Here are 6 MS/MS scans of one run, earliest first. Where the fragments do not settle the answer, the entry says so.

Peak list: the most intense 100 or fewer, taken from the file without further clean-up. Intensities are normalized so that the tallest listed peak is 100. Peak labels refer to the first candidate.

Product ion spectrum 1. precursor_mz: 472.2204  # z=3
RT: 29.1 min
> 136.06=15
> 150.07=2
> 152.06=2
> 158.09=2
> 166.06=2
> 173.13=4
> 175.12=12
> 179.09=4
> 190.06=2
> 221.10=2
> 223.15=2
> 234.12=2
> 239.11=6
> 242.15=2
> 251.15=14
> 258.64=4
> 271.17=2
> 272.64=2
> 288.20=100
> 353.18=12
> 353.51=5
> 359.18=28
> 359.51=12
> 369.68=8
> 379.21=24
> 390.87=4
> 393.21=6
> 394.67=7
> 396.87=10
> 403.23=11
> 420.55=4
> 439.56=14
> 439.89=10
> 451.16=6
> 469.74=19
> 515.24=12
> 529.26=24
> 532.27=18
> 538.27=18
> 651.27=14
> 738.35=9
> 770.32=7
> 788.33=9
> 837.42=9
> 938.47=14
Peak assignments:
175.12 → y(1)
288.20 → y(2)
403.23 → y(3)
532.27 → y(4)
242.15 → b(3)
379.21 → b(4)
158.09 → y(1)-17
271.17 → y(2)-17
515.24 → y(4)-17
738.35 → y(6)-98
369.68 → y(6)-98^2+
837.42 → y(7)-98
938.47 → y(8)-98
469.74 → y(8)-98^2+
538.27 → y(9)-98^2+
393.21 → b(8)-98^2+
439.56 → prec-98^3+
221.10 → int HT-18
223.15 → int LH-28
239.11 → int HT
251.15 → int LH
439.89 → prec-98^3+ 13C
Proposed sequence: GALHTVS[+79.9663]HEDIR - confident
Molecular formula: C56H92N19O22P | Cleavages seen: 6 of 11 | Stretches of unproven order: G1-L3, T5-H8

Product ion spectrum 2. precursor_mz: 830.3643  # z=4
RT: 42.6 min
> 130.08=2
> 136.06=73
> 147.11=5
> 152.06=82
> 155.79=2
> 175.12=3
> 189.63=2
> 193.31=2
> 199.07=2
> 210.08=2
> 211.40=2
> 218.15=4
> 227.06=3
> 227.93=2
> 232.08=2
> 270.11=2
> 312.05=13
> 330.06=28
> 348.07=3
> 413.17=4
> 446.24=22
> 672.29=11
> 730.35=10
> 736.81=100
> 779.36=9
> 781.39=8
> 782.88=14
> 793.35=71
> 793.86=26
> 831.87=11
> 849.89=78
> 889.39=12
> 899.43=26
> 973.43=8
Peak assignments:
147.11 → y(1)
218.15 → y(2)
446.24 → y(4)
413.17 → b(4)
889.39 → b(8)
672.29 → b(12)^2+
736.81 → b(13)^2+
793.35 → b(14)^2+
849.89 → b(15)^2+
899.43 → b(16)^2+
130.08 → y(1)-17
730.35 → y(7)-98
973.43 → y(9)-98
793.86 → b(14)^2+ 13C
Proposed sequence: SSTHPQHNPNENEILVADTYDQSQS[+79.9663]PMAK - likely / SSTHPQHNPNENEILVADTYDQS[+79.9663]QSPMAK - unlikely
Localization is not certain.

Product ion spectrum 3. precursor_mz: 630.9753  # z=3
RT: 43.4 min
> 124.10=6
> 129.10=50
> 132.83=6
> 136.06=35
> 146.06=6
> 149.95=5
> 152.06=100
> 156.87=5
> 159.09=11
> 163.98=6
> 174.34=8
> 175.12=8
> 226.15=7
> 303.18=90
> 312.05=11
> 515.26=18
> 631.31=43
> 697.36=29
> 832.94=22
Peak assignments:
175.12 → y(1)
303.18 → y(2)
515.26 → y(4)
226.15 → b(2)
697.36 → y(6)-98
832.94 → y(15)-98^2+
159.09 → immonium W
Proposed sequence: KPSGSPDLWKLS[+79.9663]PDQR - probable
Molecular formula: C80H128N23O28P | Cleavages seen: 4 of 15 | Stretches of unproven order: K1-P2, S3-S12, P13-D14

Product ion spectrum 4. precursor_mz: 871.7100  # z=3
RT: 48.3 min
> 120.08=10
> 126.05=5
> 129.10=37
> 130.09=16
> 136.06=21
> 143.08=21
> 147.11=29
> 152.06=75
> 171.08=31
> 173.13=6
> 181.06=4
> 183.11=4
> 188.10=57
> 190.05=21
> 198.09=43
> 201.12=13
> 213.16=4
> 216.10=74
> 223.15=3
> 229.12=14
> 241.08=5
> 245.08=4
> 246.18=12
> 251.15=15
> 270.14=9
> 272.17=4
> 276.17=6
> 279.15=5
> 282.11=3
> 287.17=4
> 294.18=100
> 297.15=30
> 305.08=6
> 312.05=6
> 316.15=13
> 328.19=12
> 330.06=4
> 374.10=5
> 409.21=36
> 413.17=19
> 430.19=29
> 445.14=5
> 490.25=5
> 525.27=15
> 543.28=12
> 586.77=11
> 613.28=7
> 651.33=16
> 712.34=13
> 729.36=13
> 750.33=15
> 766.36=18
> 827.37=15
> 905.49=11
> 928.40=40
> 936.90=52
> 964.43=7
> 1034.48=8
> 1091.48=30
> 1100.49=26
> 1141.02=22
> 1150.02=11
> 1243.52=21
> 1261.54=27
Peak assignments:
147.11 → y(1)
294.18 → y(2)
409.21 → y(3)
651.33 → y(5)
766.36 → y(6)
216.10 → b(2)
430.19 → b(4)
543.28 → b(5)
129.10 → y(1)-18
130.09 → y(1)-17
276.17 → y(2)-18
1261.54 → y(11)-98
198.09 → b(2)-18
297.15 → b(3)-18
413.17 → b(4)-17
525.27 → b(5)-18
188.10 → a(2)
287.17 → a(3)
173.13 → int TV-28
183.11 → int TV-18
201.12 → int TV
213.16 → int LV
229.12 → int DL
245.08 → int DE
251.15 → int HI
316.15 → int TVD
328.19 → int VDL
120.08 → immonium F
Proposed sequence: NTVDLVTTC[+57.0215]HIHS[+79.9663]SSDDEIDFK - possible / NTVDLVTTC[+57.0215]HIHSS[+79.9663]SDDEIDFK - unlikely / NTVDLVTTC[+57.0215]HIHSSS[+79.9663]DDEIDFK - unlikely
Localization is not certain.

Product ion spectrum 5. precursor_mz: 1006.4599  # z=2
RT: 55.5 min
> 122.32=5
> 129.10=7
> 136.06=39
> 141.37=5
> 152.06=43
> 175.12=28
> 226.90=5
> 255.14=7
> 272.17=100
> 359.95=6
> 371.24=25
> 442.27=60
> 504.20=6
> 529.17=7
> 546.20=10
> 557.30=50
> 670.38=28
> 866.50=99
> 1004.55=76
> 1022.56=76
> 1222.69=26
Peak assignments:
175.12 → y(1)
272.17 → y(2)
371.24 → y(3)
442.27 → y(4)
557.30 → y(5)
670.38 → y(6)
866.50 → y(8)
255.14 → y(2)-17
1022.56 → y(10)-98
546.20 → b(6)-18
Proposed sequence: AGM[+15.9949]SSNQSISS[+79.9663]PVLDAVPR - probable / AGM[+15.9949]SSNQSIS[+79.9663]SPVLDAVPR - unlikely
Localization is not certain.
Molecular formula: C79H135N24O33PS | Cleavages seen: 7 of 18 | Stretches of unproven order: A1-S11, P12-V13

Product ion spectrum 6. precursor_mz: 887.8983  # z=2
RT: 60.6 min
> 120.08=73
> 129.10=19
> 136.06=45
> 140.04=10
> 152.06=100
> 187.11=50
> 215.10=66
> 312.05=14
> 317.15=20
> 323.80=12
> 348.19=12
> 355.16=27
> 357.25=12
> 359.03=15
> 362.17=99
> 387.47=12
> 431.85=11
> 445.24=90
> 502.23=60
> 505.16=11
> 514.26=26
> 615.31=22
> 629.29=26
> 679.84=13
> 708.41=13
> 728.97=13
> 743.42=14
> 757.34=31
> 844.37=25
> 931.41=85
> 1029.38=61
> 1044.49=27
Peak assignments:
348.19 → y(3)
445.24 → y(4)
1029.38 → y(10)
215.10 → b(2)
362.17 → b(3)
129.10 → y(1)-18
514.26 → y(5)-98
629.29 → y(6)-98
757.34 → y(8)-98
844.37 → y(9)-98
931.41 → y(10)-98
1044.49 → y(11)-98
615.31 → b(6)-18
187.11 → a(2)
120.08 → immonium F
Proposed sequence: DVFLSAISSGADS[+79.9663]PNSK - confident
Molecular formula: C72H116N19O31P | Cleavages seen: 5 of 16 | Stretches of unproven order: D1-V2, L4-I7, S8-S13, N15-K17

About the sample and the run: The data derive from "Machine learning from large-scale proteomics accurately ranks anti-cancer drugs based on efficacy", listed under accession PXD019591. Species of origin: Homo sapiens. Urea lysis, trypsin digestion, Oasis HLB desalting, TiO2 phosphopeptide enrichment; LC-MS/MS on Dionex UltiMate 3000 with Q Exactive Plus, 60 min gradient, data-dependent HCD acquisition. Sample conditions: material: cancer cell line. Peptides were produced with trypsin as the protease. Spectra were acquired on Q Exactive Plus.